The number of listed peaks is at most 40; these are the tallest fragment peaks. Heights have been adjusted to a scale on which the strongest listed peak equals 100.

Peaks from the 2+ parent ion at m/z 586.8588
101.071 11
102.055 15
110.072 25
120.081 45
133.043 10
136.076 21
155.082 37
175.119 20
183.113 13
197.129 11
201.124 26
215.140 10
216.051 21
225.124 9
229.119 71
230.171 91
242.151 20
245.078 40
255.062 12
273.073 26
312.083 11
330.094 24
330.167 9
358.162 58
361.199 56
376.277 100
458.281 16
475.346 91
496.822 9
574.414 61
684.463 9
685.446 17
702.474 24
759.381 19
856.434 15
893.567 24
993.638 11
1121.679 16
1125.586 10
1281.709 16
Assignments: Q immonium at 101.071 | E immonium at 102.055 | a_2 at 201.124 | b_2 at 229.119 | cleaved tag at 230.171 | int. LQ at 242.151 | int. DE at 245.078 | a_3 at 330.167 | b_3 at 358.162 | y_1 at 376.277 | y_2 at 475.346 | y_3 at 574.414 | y_4-18 at 684.463 | y_4-17 at 685.446 | y_4 at 702.474
Hits:
- IDELQVVK[TMT6plex] | secure
Elemental formula: C50[13C]4H94N11[15N]O16
Mass error: +1.3 ppm
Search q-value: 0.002
Protein match: E3 ubiquitin-protein ligase UBR5 (UBR5, O95071)
Neutral mass: 1171.703 Da
Residues whose order the peaks leave open: I1-D2

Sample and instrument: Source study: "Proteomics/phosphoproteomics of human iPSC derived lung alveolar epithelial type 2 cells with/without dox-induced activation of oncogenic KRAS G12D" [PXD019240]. Source organism: Homo sapiens. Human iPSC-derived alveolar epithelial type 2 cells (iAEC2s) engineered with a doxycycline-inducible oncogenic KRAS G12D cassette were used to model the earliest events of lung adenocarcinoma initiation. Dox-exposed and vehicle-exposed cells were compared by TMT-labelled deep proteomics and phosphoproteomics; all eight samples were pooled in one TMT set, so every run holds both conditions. The sample: strain: iPSC line with NKX2-1 GFP and SFTPC tdTomato reporters; material: iPSC-derived alveolar epithelial type 2 cells; genotype: doxycycline-inducible KRAS G12D in AAVS1; extract: whole proteome; tmt mix: doxycycline vs vehicle. Digested with trypsin. Tandem mass spectra were obtained on Q Exactive HF-X. Fragment m/z values are singly charged equivalents where a charge could be assigned, and as recorded otherwise.